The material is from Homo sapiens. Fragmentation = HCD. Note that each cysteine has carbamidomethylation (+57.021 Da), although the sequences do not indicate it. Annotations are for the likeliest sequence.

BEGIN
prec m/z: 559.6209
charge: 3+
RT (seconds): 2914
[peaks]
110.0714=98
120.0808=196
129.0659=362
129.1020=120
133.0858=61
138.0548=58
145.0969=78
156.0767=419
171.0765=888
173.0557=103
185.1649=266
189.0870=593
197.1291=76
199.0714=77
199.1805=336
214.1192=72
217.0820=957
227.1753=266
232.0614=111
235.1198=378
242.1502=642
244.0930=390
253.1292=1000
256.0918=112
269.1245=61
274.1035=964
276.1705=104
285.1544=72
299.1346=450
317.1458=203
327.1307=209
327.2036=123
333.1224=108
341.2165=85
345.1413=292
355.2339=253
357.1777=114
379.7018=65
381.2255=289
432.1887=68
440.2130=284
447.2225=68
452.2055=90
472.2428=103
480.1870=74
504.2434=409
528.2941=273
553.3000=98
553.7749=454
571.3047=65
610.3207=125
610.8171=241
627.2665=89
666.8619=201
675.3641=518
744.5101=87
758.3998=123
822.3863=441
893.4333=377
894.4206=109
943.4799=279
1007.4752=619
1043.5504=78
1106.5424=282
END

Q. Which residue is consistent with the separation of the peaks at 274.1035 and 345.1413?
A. A residue mass of 71.0371, that of alanine (A), matches the observed gap of 71.0378.

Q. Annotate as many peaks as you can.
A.
ion	m/z
Imm-H	110.07
Imm-F	120.08
internal-GA	129.07
y1	156.08
internal-DG	173.06
a2	189.09
b2-18	199.07
internal-LL-28	199.18
internal-VN	214.12
b2	217.08
internal-LL	227.18
y2-18	235.12
internal-GAL	242.15
internal-DGA	244.09
y2	253.13
b3-18	256.09
b3	274.10
internal-FK	276.17
internal-VNA	285.15
a4	317.15
b4-18	327.13
internal-LVN	327.20
internal-NAM[Oxidation]	333.12
b4	345.14
internal-GALL	355.23
internal-DGAL	357.18
y3	381.23
internal-VNAM[Oxidation]	432.19
b5-18	440.21
y7(2+)	447.22
y8-64(2+)	472.24
y8(2+)	504.24
y4	528.29
b6-18	553.30
y9(2+)	553.77
b6	571.30
y10(2+)	610.32
y11(2+)	666.86
y5	675.36
y6-64	758.40
y6	822.39
y7	893.43
y8-64	943.48
y8	1007.48
y9	1106.54

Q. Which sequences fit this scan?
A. {"TDGALLVNAM[Oxidation]FFKPH": "confident, 99%"}